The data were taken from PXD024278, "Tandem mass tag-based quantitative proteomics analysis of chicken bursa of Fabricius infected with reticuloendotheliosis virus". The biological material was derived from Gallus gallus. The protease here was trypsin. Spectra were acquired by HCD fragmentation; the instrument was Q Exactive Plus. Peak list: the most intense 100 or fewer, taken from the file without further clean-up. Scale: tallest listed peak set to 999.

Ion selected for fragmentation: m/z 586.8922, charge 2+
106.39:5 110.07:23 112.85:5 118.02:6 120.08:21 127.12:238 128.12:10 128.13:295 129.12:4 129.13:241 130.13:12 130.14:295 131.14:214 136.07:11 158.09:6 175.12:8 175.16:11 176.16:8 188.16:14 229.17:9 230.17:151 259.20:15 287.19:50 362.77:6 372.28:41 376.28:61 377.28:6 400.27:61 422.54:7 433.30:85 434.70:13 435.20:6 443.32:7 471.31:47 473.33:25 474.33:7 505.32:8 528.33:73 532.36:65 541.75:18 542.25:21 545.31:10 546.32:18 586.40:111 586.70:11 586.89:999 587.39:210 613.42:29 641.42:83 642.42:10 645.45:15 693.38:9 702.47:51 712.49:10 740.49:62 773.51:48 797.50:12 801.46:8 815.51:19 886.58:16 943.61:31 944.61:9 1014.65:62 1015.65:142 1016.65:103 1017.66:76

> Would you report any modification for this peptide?
Yes, record a TMT 6/10/11-plex tag on the N-terminus and a TMT 6/10/11-plex tag on K8.

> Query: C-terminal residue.
Lysine (K).

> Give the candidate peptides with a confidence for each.
[TMT6plex]-GLAGLVGK[TMT6plex] - 99%

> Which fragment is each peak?
m/z 127.12: reporter
m/z 128.12: reporter
m/z 128.13: reporter
m/z 129.12: reporter
m/z 129.13: reporter
m/z 130.13: reporter
m/z 130.14: reporter
m/z 131.14: reporter
m/z 230.17: whole tag
m/z 259.20: a1
m/z 287.19: b1
m/z 372.28: a2
m/z 376.28: y1
m/z 377.28: y1 M+1
m/z 400.27: b2
m/z 433.30: y2
m/z 443.32: a3
m/z 471.31: b3
m/z 528.33: b4
m/z 532.36: y3
m/z 586.89: prec++
m/z 587.39: prec++ M+1
m/z 613.42: a5
m/z 641.42: b5
m/z 642.42: b5 M+1
m/z 645.45: y4
m/z 702.47: y5
m/z 712.49: a6
m/z 740.49: b6
m/z 773.51: y6
m/z 797.50: b7
m/z 886.58: y7

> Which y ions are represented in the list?
y1, y2, y3, y4, y5, y6 and y7.